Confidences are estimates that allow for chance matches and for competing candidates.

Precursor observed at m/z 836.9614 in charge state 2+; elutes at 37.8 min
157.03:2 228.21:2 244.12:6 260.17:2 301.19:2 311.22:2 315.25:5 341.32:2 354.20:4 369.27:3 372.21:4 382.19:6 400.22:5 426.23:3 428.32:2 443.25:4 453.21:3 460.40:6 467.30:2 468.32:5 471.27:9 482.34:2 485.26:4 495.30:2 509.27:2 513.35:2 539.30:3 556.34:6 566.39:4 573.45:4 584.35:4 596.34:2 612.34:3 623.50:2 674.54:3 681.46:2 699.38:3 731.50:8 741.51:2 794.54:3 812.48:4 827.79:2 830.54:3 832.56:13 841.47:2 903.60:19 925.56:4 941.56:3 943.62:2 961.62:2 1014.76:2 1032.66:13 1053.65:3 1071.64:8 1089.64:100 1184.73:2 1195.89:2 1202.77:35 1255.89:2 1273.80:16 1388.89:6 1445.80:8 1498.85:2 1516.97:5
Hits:
- GVAGDAIGEATGTLSLLK	0.99
Modifications: none
Molecular formula: C72H125N19O26
Calculated mass: 1671.9043 Da
Intensity explained: 72%
Backbone bonds with an ion: 14 of 17
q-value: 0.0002
Labelled peaks:
260.17  y2
460.40  y4
573.45  y5
674.54  y6
731.50  y7
832.56  y8
903.60  y9
1032.66  y10
1089.64  y11
1202.77  y12
1273.80  y13
1388.89  y14
1445.80  y15
1516.97  y16
228.21  b3
400.22  b5
471.27  b6
584.35  b7
841.47  b10
1071.64  y11-H2O
1184.73  y12-H2O
382.19  b5-H2O
453.21  b6-H2O
566.39  b7-H2O
372.21  a5

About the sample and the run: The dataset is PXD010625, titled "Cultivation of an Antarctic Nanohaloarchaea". Protease used: trypsin. The instrument used was Orbitrap Fusion Lumos. The fragment scans are low resolution (about ±0.5 m/z).